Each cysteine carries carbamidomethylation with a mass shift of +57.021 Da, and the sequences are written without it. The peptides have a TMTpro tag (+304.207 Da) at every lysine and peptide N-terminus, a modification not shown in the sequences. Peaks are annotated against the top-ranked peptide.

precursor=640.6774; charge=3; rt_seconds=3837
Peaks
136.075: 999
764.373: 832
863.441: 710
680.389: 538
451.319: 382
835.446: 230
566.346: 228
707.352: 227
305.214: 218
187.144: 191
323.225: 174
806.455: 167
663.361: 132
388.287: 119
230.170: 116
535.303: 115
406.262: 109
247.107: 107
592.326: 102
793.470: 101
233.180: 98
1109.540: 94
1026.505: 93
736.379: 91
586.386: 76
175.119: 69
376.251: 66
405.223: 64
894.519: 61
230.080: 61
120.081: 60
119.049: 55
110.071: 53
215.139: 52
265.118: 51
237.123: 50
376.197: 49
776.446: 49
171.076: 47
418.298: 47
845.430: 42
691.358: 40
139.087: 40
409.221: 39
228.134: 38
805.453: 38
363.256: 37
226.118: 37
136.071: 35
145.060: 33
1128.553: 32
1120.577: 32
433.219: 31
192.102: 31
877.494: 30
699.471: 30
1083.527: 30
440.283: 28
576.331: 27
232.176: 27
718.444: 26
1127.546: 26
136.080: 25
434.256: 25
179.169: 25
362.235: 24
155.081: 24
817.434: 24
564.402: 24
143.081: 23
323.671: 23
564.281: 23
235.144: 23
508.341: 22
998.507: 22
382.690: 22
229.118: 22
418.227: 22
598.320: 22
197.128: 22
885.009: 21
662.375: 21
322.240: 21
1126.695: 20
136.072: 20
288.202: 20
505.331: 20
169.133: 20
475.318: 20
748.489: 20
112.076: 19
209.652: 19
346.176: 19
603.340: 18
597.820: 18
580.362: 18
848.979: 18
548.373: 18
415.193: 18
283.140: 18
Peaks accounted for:
Y immonium: 136.075
int(TL-CO): 187.144
int(TL-H2O): 197.128
int(TL): 215.139
int(LN): 228.134
int(YT-CO): 237.123
int(YT-H2O): 247.107
int(YT): 265.118
intact tag: 305.214
b1+: 406.262
y1+: 451.319
b2+: 535.303
y2+: 566.346
b3+: 592.326
y3-H2O+: 662.375
y3-NH3+: 663.361
y3+: 680.389
b4+: 707.352
a5+: 736.379
b5+: 764.373
y4-NH3+: 776.446
y4+: 793.470
a6+: 835.446
b6-H2O+: 845.430
b6+: 863.441
y5-NH3+: 877.494
y5+: 894.519
a7+: 998.507
b7+: 1026.505
b8-H2O+: 1109.540
b8+: 1127.546
b8+ iso1: 1128.553
Likeliest peptide: TEGDGVYTLNDK 0.99
Cleavages seen: 11 of 11 | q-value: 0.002

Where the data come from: Taxon: Homo sapiens. Digestion was done with trypsin. Fragment spectra were generated by HCD and measured on Orbitrap Exploris 480.